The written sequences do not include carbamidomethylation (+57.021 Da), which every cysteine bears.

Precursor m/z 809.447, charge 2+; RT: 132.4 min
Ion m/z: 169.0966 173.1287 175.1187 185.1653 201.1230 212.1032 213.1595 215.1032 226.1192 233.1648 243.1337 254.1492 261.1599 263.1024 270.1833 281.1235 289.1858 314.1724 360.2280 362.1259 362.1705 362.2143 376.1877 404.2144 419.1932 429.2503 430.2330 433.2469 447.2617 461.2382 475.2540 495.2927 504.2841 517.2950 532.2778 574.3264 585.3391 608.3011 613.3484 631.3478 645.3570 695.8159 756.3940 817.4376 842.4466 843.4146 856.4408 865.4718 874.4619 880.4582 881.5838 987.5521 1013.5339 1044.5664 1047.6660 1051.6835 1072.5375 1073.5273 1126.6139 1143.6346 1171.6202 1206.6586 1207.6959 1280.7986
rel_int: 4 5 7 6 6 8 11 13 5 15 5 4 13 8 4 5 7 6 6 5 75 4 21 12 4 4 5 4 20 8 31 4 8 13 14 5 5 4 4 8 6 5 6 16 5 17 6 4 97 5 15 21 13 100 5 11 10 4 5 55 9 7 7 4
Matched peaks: 185.1653 = int(IV-CO); 201.1230 = y2-NH3; 213.1595 = int(IV); 215.1032 = b2; 233.1648 = int(FI-CO); 261.1599 = int(FI); 263.1024 = int(DF); 270.1833 = int(IVG); 289.1858 = y3; 360.2280 = int(FIV); 362.1705 = b3; 376.1877 = int(DFI); 404.2144 = y4; 447.2617 = a4; 475.2540 = b4; 517.2950 = y5; 574.3264 = b5; 631.3478 = b6; 817.4376 = y9; 856.4408 = y10-H2O; 874.4619 = y10; 987.5521 = y11; 1044.5664 = y12; 1126.6139 = y13-NH3; 1143.6346 = y13
Assignment: VDFIVGIGGGSVLDAAK
Match confidence: firm
Could also be: none found
Chemical formula: C73H120N18O23; Observed mass: 1616.879 Da; Residues whose order the peaks leave open: V1-D2, G9-V12, A15-K17

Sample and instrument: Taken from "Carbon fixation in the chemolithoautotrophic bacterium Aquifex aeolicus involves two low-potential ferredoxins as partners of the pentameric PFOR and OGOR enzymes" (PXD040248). Source species: Aquifex aeolicus. The sample: strain: VF5; material: cells; medium: SME mineral medium with H2/CO2 and thiosulfate; time: late exponential phase; extract: soluble fraction. The protein sample was treated with trypsin for digestion. MS/MS on Q Exactive, fragmentation by HCD.